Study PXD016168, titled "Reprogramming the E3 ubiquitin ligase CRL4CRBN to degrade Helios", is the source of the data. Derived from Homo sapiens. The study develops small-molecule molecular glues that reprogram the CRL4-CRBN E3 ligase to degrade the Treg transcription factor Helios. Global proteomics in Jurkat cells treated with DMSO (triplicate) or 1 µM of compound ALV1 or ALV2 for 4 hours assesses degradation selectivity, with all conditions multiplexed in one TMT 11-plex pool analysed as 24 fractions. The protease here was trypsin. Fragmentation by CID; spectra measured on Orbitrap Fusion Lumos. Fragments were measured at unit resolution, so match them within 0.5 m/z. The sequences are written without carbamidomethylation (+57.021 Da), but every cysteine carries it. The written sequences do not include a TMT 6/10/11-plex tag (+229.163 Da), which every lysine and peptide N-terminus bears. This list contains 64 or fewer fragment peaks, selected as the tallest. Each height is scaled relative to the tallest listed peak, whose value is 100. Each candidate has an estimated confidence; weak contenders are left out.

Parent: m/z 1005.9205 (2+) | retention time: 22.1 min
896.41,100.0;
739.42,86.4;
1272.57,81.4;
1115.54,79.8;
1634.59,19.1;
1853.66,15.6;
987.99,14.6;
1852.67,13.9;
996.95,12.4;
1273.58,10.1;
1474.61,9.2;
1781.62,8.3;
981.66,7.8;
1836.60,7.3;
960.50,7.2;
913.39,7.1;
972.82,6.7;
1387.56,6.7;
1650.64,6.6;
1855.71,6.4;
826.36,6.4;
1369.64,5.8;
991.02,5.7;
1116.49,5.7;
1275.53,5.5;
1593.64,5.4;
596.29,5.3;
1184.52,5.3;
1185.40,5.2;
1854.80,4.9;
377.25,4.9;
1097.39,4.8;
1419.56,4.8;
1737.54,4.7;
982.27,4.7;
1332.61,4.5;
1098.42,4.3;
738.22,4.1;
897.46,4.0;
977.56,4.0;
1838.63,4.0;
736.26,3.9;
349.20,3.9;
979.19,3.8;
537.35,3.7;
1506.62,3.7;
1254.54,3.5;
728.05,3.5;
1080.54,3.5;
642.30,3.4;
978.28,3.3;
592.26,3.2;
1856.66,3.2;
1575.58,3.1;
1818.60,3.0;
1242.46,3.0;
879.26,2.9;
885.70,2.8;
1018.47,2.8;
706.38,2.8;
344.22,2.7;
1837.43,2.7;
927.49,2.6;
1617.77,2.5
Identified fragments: 592.26 y6, 896.41 y9 +CGS, 1272.57 y13, 1387.56 y14 +D, 1474.61 y15 +S, 1634.59 y16 +C, 377.25 b1 +F, 537.35 b2 +C, 739.42 b4 +SD, 826.36 b5 +S, 913.39 b6 +S, 1115.54 b8 +SD, 1275.53 b9 +C, 1332.61 b10 +G, 1419.56 b11 +S, 1506.62 b12 +S, 1593.64 b13 +S, 1650.64 b14 +G, 1737.54 b15 +S, 1836.60 b16 +V, 344.22 y3-NH3, 1080.54 y11-H2O, 1254.54 y13-H2O, 1369.64 y14-H2O, 1097.39 b8-H2O, 1575.58 b13-H2O, 349.20 a1, 596.29 a3, 996.95 prec-H2O^2, 897.46 y9 13C, 1116.49 b8 13C, 1273.58 y13 13C, 1837.43 b16 13C
Best candidate: FCSDSSSDCGSSSGSVR 0.99
Elemental formula: C74[13C]4H124N23[15N]O34S2; Error: +0.3 ppm; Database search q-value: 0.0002; Source protein: Transmembrane protein 131-like (TMEM131L, A2VDJ0); Location: 1300-1316